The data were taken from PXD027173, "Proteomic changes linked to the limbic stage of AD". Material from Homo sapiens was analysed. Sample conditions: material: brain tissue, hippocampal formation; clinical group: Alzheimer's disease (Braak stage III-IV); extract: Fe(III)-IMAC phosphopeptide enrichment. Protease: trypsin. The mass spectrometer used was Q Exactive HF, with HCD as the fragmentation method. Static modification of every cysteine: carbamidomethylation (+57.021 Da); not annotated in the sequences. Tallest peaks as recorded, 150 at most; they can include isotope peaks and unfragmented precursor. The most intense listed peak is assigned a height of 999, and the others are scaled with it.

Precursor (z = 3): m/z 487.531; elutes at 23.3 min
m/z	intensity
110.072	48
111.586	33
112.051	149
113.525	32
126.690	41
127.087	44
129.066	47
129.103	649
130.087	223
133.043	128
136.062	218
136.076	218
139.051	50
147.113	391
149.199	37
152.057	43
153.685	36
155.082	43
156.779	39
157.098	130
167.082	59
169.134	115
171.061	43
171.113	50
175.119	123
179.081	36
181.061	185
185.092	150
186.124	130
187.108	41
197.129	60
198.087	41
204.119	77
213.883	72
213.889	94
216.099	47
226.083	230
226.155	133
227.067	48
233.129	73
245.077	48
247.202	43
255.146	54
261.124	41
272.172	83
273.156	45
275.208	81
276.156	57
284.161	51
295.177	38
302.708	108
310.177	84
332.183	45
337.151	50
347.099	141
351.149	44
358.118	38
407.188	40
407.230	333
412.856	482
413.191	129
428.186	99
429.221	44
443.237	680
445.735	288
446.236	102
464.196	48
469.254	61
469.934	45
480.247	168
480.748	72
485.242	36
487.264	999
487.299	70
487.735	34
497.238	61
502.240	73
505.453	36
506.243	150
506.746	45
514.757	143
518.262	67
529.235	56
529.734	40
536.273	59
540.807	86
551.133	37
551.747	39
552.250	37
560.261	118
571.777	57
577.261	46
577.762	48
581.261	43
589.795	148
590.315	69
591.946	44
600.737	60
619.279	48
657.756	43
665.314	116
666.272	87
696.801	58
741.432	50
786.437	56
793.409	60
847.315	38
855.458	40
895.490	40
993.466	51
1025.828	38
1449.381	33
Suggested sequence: ENCS[Phospho]PKEEPYK (prob. 99%)
Elemental formula: C58H90N15O25PS; Cleavages seen: 9 of 10; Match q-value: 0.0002; Protein match: Sodium/myo-inositol cotransporter (SLC5A3, P53794); Location: 556-566; Observed mass: 1459.571 Da; Residues whose order the peaks leave open: N2-C3
What each peak is:
129.103	y1-H2O+
130.087	y1-NH3+
133.043	imm C(cam)
136.076	imm Y
147.113	y1+
204.119	y3++
216.099	a2+
226.083	b2-H2O+
227.067	b2-NH3+
310.177	y2+
407.230	y3+
445.735	y7++
446.236	y7++ isotope
480.247	y8-H3PO4++
480.748	y8-H3PO4++ isotope
518.262	y4-H2O+
529.235	y8++
529.734	y8++ isotope
536.273	y4+
560.261	y9-H3PO4++
600.737	y9-NH3++
657.756	y10-NH3++
665.314	y5+
666.272	y10++
793.409	y6+